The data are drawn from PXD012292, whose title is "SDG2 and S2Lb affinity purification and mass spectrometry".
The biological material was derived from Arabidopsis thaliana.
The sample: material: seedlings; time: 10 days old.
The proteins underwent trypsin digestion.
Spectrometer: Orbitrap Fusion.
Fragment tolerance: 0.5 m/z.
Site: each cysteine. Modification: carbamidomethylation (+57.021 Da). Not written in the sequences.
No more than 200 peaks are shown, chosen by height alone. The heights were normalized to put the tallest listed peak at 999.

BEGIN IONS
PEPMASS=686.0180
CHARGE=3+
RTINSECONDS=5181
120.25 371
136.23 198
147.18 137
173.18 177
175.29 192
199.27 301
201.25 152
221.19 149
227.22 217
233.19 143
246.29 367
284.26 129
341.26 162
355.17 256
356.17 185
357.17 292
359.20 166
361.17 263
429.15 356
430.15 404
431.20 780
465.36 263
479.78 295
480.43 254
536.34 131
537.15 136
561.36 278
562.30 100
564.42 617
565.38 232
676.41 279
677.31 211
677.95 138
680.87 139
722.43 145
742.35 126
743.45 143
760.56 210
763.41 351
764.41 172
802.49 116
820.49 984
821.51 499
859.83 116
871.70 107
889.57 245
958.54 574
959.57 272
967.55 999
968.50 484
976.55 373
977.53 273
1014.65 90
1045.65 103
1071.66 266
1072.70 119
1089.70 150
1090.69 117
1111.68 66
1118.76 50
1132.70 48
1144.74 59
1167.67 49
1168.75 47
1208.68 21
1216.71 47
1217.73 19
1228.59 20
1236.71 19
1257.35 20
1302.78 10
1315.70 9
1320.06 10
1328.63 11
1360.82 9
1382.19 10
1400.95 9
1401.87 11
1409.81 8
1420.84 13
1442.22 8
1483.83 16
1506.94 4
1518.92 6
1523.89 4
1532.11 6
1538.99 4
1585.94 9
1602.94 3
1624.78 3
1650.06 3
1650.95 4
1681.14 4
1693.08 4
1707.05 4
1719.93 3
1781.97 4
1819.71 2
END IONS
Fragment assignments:
175.29	y1
246.29	y2
361.17	y3
561.36	y5
676.41	y6
763.41	y7
820.49	y8
967.55	y9
1167.67	y11
465.36	b4
233.19	b4++
564.42	b5
760.56	b7
889.57	b8
976.55	b9
1089.70	b10
1236.71	b11
802.49	y8-H2O
743.45	b7-NH3
958.54	b9-H2O
479.78	b9-H2O++
1071.66	b10-H2O
201.25	a2
1208.68	a11
536.34	b10-H2O++ or a5
120.25	immonium F
562.30	y5 13C
565.38	b5 13C
764.41	y7 13C
821.51	y8 13C
959.57	b9-H2O 13C
968.50	y9 13C
977.53	b9 13C
1072.70	b10-H2O 13C
1090.69	b10 13C
Candidates, best first: {"DLHVVPVESIFGSDSLDAR": "99%"}
Chemical formula: C90H142N24O31; Precursor mass error: +2.4 ppm; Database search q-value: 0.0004